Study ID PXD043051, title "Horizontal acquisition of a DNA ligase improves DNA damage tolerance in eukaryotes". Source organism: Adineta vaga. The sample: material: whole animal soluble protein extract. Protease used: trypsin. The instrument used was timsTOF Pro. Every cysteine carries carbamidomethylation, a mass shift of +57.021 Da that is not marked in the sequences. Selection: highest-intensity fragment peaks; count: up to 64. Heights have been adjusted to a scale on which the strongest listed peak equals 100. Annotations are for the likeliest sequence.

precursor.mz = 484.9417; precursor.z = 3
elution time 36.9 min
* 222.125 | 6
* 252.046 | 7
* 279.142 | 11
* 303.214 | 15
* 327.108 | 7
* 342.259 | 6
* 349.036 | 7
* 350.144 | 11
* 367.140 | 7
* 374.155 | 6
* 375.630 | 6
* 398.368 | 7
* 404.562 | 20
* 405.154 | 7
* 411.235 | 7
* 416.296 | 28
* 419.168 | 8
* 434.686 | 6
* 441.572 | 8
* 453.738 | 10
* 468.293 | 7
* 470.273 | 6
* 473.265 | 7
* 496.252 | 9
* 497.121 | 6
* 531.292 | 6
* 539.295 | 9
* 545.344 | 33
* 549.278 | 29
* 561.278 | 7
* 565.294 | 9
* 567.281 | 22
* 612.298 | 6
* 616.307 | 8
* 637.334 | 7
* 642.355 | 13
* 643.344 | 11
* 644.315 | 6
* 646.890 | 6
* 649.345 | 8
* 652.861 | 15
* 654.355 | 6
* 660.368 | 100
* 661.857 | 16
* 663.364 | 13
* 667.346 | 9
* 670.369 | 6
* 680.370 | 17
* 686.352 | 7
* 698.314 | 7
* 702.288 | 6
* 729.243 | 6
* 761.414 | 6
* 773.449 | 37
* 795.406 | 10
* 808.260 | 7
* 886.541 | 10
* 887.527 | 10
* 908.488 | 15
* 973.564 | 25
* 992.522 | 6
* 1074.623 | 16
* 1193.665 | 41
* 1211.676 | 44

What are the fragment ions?
* 660.368 = y5
* 1211.676 = y10
* 1193.665 = y10-H2O
* 773.449 = y6
* 545.344 = y4
* 549.278 = b5-H2O
* 416.296 = y3
* 973.564 = y8
* 567.281 = b5
* 404.562 = y10³⁺
* 680.370 = b6
* 661.857 = y11-NH3²⁺
* 1074.623 = y9
* 908.488 = b8
* 303.214 = y2
* 642.355 = y5-H2O
* 643.344 = y5-NH3
* 886.541 = y7
* 539.295 = a5
* 670.369 = y11²⁺

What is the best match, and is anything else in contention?
LQHTSLLDELKR - 99%